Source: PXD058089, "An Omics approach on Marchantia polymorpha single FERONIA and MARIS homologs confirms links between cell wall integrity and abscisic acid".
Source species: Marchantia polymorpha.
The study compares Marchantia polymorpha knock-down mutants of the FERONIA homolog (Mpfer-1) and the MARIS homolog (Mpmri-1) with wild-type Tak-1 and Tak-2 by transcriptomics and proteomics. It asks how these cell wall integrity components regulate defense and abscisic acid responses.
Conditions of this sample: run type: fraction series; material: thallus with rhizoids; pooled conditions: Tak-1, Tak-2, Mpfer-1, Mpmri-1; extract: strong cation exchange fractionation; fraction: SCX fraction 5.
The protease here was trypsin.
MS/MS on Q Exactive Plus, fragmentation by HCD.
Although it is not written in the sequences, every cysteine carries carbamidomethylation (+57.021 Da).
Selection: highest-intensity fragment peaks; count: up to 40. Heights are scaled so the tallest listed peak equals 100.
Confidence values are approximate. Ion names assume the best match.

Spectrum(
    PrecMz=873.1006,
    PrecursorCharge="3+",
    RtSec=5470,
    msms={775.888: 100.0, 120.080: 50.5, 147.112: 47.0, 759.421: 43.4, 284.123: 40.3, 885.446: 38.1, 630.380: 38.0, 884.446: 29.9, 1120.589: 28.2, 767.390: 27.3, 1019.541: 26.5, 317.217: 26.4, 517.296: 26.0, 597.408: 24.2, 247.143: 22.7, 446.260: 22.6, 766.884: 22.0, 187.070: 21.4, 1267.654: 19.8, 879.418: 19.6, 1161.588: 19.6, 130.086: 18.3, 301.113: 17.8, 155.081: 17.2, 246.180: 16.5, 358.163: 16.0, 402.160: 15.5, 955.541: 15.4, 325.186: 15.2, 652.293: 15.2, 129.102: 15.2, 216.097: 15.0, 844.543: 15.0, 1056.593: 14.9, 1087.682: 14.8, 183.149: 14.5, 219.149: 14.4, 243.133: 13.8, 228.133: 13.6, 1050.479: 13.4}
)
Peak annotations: 775.888 y14²⁺; 120.080 F immonium; 147.112 y1; 759.421 y7; 284.123 int. PGE; 630.380 y6; 1120.589 y10; 767.390 y14-H2O²⁺ 13C; 1019.541 y9; 317.217 y3; 517.296 y5; 446.260 y4; 766.884 y14-H2O²⁺; 187.070 b2; 1267.654 y11; 879.418 b9-NH3; 130.086 y1-NH3; 301.113 b3; 155.081 int. GP; 246.180 y2; 402.160 b4; 955.541 y9-CH4SO; 325.186 int. PIN; 652.293 b7-NH3; 129.102 y1-H2O; 216.097 int. NT; 1056.593 y10-CH4SO; 243.133 int. LE; 228.133 int. IN; 1050.479 b11-NH3
Peptide call: GENTGPINIGNPGEFTM(+15.99)LELAEAVK [very high]
Mods: oxidation on M17 | Molecular formula: C113H181N29O40S | Error: +2.2 ppm | Bonds covered: 14 of 24 | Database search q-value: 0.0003 | Residues whose order the peaks leave open: G1-E2, G5-N11, P12-E14, M17-L18